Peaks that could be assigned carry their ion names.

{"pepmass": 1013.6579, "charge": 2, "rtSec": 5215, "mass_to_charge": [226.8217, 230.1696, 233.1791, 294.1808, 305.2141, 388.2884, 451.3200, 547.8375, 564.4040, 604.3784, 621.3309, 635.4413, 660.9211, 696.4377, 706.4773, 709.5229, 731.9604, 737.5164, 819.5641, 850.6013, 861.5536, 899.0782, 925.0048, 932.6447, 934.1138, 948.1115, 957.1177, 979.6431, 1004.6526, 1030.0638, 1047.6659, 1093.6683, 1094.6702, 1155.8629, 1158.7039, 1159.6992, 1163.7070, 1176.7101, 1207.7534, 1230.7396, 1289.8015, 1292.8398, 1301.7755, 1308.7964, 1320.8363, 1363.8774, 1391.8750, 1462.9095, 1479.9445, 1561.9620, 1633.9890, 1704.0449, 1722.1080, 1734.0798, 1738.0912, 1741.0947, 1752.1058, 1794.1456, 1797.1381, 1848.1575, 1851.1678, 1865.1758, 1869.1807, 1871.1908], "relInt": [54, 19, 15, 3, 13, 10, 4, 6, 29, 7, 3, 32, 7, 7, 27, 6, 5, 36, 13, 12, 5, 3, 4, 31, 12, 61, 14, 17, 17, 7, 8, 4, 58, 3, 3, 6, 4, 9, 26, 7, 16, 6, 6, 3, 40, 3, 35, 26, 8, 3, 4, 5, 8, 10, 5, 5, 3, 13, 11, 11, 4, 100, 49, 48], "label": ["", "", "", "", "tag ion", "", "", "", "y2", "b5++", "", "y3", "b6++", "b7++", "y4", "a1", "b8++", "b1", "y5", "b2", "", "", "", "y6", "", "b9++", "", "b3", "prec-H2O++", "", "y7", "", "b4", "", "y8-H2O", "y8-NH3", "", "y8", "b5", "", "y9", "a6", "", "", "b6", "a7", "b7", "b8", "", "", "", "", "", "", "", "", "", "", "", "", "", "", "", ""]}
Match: (tmtpro)-K(tmtpro)LEDLLAAK(tmtpro)L
How sure: near certain, 99%
Chemical formula: C75[13C]21H167N15[15N]6O24
Theoretical neutral mass: 2025.3019 Da
Neutral mass: 2025.301 Da

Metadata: Cleaved with trypsin. Measured on Orbitrap Fusion Lumos.